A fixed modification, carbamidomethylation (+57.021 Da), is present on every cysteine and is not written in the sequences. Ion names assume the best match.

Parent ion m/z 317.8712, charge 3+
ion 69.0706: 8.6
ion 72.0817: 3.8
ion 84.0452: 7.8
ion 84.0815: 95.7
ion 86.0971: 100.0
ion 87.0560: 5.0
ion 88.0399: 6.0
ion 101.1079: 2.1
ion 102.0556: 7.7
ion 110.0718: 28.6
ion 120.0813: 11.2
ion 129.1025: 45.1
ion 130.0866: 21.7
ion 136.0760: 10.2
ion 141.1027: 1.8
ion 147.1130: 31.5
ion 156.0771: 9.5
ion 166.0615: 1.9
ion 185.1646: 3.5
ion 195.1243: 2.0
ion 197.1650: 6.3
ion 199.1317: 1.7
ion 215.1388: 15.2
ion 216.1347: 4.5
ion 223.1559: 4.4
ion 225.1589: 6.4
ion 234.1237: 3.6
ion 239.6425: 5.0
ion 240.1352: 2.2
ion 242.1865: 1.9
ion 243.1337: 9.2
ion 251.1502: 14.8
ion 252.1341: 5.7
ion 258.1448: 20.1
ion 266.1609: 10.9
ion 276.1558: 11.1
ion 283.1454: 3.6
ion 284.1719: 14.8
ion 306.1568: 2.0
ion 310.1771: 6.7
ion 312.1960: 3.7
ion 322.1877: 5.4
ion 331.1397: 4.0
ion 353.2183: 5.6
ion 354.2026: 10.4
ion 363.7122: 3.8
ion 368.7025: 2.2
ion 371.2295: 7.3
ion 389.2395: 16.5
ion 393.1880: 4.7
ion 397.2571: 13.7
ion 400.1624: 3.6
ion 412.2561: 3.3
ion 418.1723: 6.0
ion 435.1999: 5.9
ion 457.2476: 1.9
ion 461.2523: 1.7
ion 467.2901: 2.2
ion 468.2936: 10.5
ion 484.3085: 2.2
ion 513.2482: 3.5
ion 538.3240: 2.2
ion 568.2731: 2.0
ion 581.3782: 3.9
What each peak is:
- 147.1130: y(1)
- 284.1719: y(2)
- 397.2571: y(3)
- 199.1317: y(3)^2
- 468.2936: y(4)
- 581.3782: y(5)
- 412.2561: y(7)^2
- 242.1865: b(2)
- 371.2295: b(3)
- 484.3085: b(4)
- 129.1025: y(1)-H2O
- 130.0866: y(1)-NH3
- 266.1609: y(2)-H2O
- 225.1589: b(2)-NH3
- 353.2183: b(3)-H2O
- 354.2026: b(3)-NH3
- 467.2901: b(4)-NH3
- 538.3240: b(5)-NH3
- 101.1079: a(1)
- 312.1960: precursor-NH3^3
- 215.1388: internal LE-CO
- 223.1559: internal LH-CO
- 243.1337: internal LE
- 251.1502: internal LH
- 322.1877: internal ALH
- 84.0452: immonium E-H2O
- 84.0815: immonium K-NH3
- 86.0971: immonium L/I
- 102.0556: immonium E
- 110.0718: immonium H
Call: KLELALHK
Match confidence: 0.99
Modifications: none
Chemical formula: C44H78N12O11
Theoretical neutral mass: 950.5913 Da
Protein: Putative biopolymer transport protein ExbB-like 2 (HP_1445, O25986)

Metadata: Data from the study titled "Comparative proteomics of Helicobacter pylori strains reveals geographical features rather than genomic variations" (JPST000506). Sample details: organism: Helicobacter pylori. The protease used was trypsin.